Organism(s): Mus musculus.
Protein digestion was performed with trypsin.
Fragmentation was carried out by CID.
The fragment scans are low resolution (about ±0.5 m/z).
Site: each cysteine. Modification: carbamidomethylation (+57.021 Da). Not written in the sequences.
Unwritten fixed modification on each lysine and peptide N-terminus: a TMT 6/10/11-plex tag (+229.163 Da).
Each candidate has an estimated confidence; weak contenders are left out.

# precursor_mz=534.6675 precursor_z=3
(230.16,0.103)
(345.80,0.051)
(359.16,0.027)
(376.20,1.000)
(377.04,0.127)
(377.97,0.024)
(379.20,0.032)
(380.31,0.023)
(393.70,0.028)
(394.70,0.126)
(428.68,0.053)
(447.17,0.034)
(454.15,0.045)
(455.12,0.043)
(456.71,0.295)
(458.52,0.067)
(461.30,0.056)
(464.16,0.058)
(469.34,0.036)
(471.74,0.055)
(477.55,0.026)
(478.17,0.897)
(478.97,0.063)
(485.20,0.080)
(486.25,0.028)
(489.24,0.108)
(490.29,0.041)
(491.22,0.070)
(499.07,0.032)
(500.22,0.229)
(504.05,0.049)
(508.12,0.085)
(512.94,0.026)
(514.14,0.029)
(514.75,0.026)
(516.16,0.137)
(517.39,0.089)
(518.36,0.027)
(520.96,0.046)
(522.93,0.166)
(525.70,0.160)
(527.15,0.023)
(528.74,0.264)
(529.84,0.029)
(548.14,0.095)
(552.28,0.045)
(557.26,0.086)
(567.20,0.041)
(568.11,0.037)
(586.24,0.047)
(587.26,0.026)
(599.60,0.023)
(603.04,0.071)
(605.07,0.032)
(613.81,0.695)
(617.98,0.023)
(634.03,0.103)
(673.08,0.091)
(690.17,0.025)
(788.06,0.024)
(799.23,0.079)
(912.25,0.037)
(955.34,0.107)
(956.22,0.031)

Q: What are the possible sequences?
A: {"IIVDELSNLK": "secure"}

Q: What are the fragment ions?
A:
376.20	y(1)
489.24	y(2)
799.23	b(5)
456.71	b(6)(2+)
500.22	b(7)(2+)
557.26	b(8)(2+)
613.81	b(9)(2+)
548.14	b(8)-18(2+)
528.74	prec-18(3+)
377.04	y(1) isotope
490.29	y(2) isotope

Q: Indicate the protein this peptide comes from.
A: Asnsd1 upstream reading frame (Asdurf, A0A494BB10), residues 36 to 45.

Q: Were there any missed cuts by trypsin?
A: Missed sites: 0.